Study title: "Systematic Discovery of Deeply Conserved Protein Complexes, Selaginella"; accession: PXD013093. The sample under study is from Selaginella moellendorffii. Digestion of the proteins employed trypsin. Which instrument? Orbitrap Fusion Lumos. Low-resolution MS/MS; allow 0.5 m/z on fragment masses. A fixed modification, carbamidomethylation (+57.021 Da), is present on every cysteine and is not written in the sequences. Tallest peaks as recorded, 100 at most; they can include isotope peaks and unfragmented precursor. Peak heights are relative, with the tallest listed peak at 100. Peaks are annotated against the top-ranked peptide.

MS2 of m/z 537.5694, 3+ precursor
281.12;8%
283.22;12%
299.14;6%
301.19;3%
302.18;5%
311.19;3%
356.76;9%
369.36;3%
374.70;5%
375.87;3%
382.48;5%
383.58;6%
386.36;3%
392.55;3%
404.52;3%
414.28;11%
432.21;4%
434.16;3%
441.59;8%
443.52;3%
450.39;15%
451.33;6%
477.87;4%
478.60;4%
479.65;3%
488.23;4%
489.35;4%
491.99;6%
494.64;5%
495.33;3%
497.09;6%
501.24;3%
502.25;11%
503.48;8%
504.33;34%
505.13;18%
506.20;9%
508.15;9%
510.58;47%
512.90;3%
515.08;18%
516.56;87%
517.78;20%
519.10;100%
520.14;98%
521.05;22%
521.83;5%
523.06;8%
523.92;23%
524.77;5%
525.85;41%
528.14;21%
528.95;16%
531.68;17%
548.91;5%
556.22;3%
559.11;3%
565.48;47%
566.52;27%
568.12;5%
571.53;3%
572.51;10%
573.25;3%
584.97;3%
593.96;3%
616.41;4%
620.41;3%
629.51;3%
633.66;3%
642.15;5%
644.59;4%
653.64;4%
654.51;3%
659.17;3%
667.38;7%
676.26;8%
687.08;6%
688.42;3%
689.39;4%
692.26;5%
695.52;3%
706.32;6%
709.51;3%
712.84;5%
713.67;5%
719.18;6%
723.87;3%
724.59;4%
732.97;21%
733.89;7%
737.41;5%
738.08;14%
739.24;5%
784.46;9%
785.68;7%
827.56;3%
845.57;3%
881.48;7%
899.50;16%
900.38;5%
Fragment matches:
| m/z | ion |
|---|---|
| 565.48 | y_5+ |
| 283.22 | y_5++ |
| 356.76 | y_6++ |
| 827.56 | y_7+ |
| 414.28 | y_7++ |
| 386.36 | b_3+ |
| 784.46 | b_7+ |
| 899.50 | b_8+ |
| 523.92 | b_9++ |
| 732.97 | b_13++ |
| 450.39 | b_8++ or y_4-H2O+ |
| 515.08 | b_9-H2O++ or b_4+ |
| 572.51 | b_10++ or b_5+ |
| 531.68 | p-H2O+++ |
| 900.38 | b_8+ M+1 |
Best hit: HTM(+15.99)EGPDDM(+15.99)PAHIK (0.99)
Formula: C66H103N19O24S2 | Monoisotopic mass: 1609.6865 Da | Matched intensity: 20% | Bond coverage: 5 of 13 | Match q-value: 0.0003